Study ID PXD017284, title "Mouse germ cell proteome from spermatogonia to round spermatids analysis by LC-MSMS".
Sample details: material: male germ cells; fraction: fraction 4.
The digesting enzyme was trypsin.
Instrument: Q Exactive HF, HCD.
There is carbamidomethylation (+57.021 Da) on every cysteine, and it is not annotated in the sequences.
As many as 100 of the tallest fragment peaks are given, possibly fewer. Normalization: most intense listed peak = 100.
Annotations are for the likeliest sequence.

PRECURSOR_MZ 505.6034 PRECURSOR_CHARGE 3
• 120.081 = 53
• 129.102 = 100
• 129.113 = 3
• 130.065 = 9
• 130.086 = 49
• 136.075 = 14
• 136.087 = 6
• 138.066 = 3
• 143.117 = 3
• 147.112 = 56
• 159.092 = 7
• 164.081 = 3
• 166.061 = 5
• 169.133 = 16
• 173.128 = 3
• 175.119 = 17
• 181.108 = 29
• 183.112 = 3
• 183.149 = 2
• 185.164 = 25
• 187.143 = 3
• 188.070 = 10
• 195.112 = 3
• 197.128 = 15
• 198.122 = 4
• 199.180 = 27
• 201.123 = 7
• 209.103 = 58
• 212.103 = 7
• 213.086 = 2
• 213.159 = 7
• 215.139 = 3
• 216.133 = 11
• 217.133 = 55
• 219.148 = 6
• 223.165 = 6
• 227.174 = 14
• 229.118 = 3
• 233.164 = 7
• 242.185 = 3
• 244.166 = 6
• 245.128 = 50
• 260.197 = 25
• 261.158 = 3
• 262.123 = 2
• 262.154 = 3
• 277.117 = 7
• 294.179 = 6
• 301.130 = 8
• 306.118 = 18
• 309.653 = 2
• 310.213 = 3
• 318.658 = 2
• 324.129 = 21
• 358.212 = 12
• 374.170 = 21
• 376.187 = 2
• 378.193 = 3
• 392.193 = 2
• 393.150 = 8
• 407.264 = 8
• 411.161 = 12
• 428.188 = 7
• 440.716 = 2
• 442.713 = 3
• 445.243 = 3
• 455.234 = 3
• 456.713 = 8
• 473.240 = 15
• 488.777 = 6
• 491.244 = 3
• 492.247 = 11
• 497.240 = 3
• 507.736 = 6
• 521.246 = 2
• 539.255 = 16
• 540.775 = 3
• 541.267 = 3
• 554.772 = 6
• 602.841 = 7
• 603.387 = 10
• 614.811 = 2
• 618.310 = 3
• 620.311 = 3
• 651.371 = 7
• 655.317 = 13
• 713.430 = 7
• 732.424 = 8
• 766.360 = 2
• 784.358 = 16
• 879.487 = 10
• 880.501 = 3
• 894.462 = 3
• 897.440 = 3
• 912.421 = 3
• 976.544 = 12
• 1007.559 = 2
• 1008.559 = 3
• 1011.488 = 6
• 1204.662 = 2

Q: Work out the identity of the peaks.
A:
147.112 → y(1)
260.197 → y(2)
407.264 → y(3)
603.387 → y(5)
732.424 → y(6)
976.544 → y(8)
488.777 → y(8)++
209.103 → b(2)
324.129 → b(3)
411.161 → b(4)
539.255 → b(5)
318.658 → b(6)++
392.193 → b(7)++
912.421 → b(8)
456.713 → b(8)++
1011.488 → b(9)
554.772 → b(10)++
129.102 → y(1)-H2O
130.086 → y(1)-NH3
242.185 → y(2)-H2O
306.118 → b(3)-H2O
393.150 → b(4)-H2O
521.246 → b(5)-H2O
309.653 → b(6)-H2O++
497.240 → b(9)-H2O++
181.108 → a(2)
169.133 → int VP-CO
197.128 → int VP
198.122 → int SK-H2O
201.123 → int EV-CO
216.133 → int SK
217.133 → int PF-CO
229.118 → int EV
233.164 → int FL-CO
245.128 → int PF
261.158 → int FL
277.117 → int FE
358.212 → int PFL
374.170 → int PFE
376.187 → int FEV
473.240 → int PFEV
120.081 → imm(F)

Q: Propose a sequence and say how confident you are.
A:
1) HAN(+0.98)SKPFEVPFLK | secure, 99%